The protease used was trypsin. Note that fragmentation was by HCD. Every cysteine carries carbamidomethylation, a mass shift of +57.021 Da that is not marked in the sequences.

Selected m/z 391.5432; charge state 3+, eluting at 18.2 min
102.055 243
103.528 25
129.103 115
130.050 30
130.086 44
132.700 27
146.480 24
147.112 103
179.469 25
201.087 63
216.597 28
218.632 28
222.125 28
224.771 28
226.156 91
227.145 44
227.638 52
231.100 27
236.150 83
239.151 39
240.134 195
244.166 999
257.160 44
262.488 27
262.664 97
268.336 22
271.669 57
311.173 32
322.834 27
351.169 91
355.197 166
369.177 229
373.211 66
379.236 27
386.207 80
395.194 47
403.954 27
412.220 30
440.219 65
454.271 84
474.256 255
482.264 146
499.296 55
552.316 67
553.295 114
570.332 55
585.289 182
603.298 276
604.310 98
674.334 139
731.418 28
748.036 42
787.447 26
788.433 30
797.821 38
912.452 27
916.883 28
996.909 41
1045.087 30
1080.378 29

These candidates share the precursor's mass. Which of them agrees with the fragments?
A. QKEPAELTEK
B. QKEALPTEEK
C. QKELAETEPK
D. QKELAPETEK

Option C. Matched b and y ions per candidate: 3 for A, 5 for B, 10 for C and 7 for D.

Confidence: confident, 99%
Ion assignments: 147.112 y1 +K, 244.166 y2 +P, 373.211 y3 +E, 474.256 y4 +T, 603.298 y5 +E, 674.334 y6 +A, 257.160 b2 +QK, 386.207 b3 +E, 499.296 b4 +L, 570.332 b5 +A, 129.103 y1-H2O, 130.086 y1-NH3, 226.156 y2-H2O, 355.197 y3-H2O, 585.289 y5-H2O, 239.151 b2-H2O, 240.134 b2-NH3, 369.177 b3-NH3, 482.264 b4-NH3, 552.316 b5-H2O, 553.295 b5-NH3, 201.087 int(AE), 231.100 int(ET), 102.055 imm E